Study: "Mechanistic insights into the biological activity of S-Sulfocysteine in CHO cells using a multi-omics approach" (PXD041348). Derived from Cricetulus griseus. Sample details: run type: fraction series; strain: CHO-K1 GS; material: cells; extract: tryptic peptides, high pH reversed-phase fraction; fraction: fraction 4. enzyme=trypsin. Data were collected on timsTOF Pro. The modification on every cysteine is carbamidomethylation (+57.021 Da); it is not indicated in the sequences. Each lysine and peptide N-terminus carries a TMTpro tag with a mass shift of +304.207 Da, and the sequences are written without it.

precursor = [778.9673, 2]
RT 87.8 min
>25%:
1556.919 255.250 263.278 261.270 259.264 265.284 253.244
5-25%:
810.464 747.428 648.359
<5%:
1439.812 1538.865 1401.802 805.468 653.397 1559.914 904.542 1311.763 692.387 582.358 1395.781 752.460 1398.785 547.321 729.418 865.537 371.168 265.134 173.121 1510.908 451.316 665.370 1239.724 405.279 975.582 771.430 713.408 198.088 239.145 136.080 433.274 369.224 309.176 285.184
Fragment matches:
m/z 451.32: y1 +K
m/z 582.36: y2 +M
m/z 653.40: y3 +A
m/z 752.46: y4 +V
m/z 865.54: y5 +I
m/z 433.27: y5 2+
m/z 692.39: b4
m/z 805.47: b5 +I
m/z 904.54: b6 +V
m/z 975.58: b7 +A
m/z 1556.92: prec
Best match: TTGQIVAMK
ID confidence: 90%
Modifications: only the fixed ones | Elemental formula: C56[13C]14H123N13[15N]4O19S | Monoisotopic mass: 1555.9253 Da | Precursor error: -3.4 ppm | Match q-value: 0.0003 | Source protein: Cell division control protein 2-like (Cdk1, G3HVL1) | Taxon: Cricetulus griseus | Measured neutral mass: 1555.920 Da | Order taken from the database: T1-Q4